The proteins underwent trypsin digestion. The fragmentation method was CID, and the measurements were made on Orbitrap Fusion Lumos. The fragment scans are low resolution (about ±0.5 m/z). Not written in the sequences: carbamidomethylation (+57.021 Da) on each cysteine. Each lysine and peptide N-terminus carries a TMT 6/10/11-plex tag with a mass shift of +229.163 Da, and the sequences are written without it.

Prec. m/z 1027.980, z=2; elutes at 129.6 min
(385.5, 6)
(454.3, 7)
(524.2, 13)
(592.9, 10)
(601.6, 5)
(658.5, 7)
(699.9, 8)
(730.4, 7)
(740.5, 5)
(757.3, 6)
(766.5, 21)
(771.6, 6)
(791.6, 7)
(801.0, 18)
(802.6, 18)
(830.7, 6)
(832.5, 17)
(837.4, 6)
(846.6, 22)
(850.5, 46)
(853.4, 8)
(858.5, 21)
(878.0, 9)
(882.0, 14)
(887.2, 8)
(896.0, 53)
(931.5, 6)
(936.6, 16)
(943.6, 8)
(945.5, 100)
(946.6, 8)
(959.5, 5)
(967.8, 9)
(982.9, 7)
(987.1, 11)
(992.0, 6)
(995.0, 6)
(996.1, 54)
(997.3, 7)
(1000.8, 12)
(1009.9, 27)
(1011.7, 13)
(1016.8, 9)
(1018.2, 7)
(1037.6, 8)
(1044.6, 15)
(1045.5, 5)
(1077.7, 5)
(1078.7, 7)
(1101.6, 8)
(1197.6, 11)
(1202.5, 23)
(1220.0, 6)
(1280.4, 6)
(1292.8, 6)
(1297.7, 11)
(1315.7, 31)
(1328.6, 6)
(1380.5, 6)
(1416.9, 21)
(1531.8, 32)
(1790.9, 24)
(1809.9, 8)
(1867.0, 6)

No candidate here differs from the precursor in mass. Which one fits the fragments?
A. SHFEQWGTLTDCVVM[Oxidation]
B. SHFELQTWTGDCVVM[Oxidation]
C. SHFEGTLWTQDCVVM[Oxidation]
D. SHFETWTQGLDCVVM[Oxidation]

SHFEQWGTLTDCVVM[Oxidation], labeled A.

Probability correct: 0.99
Fragment assignments:
524.2 y4
740.5 y6
853.4 y7
1011.7 y9
1197.6 y10
454.3 b2
730.4 b4
858.5 b5
1044.6 b6
1101.6 b7
1202.5 b8
1315.7 b9
658.5 b9^2
1416.9 b10
1531.8 b11
766.5 b11^2
846.6 b12^2
1790.9 b13
896.0 b13^2
945.5 b14^2
1297.7 b9-H2O
1045.5 b6 isotope